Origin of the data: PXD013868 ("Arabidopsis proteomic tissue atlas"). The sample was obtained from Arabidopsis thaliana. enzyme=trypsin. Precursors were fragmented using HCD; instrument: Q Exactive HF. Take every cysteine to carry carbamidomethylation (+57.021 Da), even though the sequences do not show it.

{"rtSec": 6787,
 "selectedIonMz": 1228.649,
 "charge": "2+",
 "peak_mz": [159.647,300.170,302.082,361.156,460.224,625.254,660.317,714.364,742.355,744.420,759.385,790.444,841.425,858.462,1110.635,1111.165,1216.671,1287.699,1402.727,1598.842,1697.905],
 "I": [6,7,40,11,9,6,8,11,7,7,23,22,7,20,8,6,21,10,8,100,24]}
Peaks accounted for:
790.44,y6
1216.67,y10
1287.70,y11
1402.73,y12
1598.84,y14
1697.91,y15
300.17,b2
660.32,b5
759.39,b6
858.46,b7
742.36,b6-NH3
841.43,b7-NH3
361.16,int(VM[+15.9949]N)
460.22,int(VM[+15.9949]NV)
Possible identities: {"LWVM[+15.9949]NVVPVDAPDTLPIIYER": "very likely, 90%"}
Modified residues: oxidation on M4
Theoretical neutral mass: 2455.2821 Da
Backbone bonds with an ion: 8 of 20
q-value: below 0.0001
Precursor neutral mass: 2455.283 Da